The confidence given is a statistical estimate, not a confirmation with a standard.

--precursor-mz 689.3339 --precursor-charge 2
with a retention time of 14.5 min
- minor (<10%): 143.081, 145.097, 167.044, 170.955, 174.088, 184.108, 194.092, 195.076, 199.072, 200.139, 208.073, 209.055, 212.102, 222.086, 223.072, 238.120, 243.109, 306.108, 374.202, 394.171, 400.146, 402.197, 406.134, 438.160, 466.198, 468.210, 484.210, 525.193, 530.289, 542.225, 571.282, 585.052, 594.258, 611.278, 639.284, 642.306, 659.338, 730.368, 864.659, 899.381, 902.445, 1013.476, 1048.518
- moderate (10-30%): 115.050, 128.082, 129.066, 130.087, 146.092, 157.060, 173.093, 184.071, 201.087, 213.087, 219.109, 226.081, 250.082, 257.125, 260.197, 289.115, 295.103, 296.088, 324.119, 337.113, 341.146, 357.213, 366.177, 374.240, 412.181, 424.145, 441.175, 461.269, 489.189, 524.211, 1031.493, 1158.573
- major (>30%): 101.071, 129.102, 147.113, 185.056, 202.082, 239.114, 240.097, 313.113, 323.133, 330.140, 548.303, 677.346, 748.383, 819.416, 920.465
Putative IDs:
1. SNQQTAAESSNIK [0.99]
Theoretical neutral mass: 1376.6532 Da
Precursor error: +0.0 ppm
Explained intensity: 66%
Bond coverage: 11 of 12
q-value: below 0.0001
Protein's organism: Priestia megaterium
Stretches of unproven order: S1-N2
Assigned peaks: 748.383 y7, 548.303 y5, 202.082 b2, 101.071 immonium Q, 819.416 y8, 677.346 y6, 313.113 b3-NH3, 920.465 y9, 185.056 b2-NH3, 129.102 y1-H2O, 147.113 y1, 330.140 b3, 130.087 y1-NH3, 257.125 QQ internal, 1158.573 y11-H2O, 461.269 y4, 374.240 y3, 289.115 SSN internal, 184.071 b2-H2O, 1031.493 y10-NH3, 260.197 y2, 201.087 AE internal, 173.093 TA internal, 357.213 y3-NH3, 441.175 b4-NH3, 243.109 NQ internal, 145.097 TA-CO internal, 542.225 b5-NH3, 659.338 y6-H2O, 530.289 y5-H2O, 402.197 SSNI internal, 1048.518 y10, 730.368 y7-H2O, 899.381 b9-H2O, 143.081 AA internal, 174.088 a2

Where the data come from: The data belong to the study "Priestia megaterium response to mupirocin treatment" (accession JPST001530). In terms of species, the sample is from Priestia megaterium NBRC 15308 = ATCC 14581. Sample conditions: strain: NBRC 15308 (ATCC 14581). Digestion was done with trypsin. The mass spectrometer was Q Exactive.